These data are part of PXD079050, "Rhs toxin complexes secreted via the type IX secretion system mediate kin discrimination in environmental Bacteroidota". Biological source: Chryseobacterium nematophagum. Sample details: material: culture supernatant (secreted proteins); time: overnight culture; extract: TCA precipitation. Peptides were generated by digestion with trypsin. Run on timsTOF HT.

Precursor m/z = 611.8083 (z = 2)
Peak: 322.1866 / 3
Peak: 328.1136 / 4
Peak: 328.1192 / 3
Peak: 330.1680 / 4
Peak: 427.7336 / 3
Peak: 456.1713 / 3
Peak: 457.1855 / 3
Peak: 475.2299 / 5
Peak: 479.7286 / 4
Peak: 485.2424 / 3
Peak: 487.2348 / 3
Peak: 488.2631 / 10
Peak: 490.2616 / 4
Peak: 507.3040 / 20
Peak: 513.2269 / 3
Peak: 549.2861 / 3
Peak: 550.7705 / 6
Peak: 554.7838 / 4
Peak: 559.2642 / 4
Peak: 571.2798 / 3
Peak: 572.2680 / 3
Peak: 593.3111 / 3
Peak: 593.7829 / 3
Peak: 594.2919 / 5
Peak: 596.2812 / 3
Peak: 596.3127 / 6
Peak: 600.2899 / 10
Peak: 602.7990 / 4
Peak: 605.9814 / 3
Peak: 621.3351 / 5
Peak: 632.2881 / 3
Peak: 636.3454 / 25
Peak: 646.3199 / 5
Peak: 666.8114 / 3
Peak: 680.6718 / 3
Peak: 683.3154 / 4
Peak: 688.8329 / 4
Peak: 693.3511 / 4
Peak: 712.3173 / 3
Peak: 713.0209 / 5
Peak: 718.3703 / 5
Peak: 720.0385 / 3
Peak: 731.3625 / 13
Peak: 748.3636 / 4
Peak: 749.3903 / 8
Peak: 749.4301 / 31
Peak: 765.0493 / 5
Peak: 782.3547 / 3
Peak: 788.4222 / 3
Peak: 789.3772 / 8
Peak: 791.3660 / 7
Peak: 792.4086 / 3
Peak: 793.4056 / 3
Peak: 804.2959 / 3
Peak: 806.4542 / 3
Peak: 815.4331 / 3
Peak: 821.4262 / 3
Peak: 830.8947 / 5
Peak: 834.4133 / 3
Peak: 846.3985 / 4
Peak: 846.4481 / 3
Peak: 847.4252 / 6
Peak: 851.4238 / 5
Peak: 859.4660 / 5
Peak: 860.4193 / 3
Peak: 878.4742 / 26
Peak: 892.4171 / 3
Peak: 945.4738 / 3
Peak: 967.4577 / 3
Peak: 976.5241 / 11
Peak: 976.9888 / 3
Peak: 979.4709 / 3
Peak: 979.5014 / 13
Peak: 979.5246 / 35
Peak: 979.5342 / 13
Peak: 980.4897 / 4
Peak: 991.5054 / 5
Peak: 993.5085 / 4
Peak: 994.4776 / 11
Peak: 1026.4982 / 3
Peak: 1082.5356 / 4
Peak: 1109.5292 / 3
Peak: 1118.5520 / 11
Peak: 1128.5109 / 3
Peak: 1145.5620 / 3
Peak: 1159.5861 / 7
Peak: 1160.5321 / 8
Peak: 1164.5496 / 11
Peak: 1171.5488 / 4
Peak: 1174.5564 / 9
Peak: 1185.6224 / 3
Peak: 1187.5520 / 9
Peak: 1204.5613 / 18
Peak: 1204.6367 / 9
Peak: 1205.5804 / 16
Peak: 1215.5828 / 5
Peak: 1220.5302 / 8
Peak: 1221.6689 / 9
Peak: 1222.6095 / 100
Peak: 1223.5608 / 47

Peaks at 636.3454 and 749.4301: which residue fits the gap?
The gap amounts to 113.0847; the matching residue is leucine or isoleucine (L/I) at residue mass 113.0841.

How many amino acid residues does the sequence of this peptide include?
10 residues long.

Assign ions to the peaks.
y4 507.3040
y5 +E 636.3454
y6 +L 749.4301
y7 +E 878.4742
y8 +T 979.5246
y8(2+) 490.2616
y9(2+) +E 554.7838
b3-NH3 328.1136
b4-H2O 456.1713
prec-H2O(2+) 602.7990
prec 1222.6095

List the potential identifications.
NETELEGFRK (confidence 99%)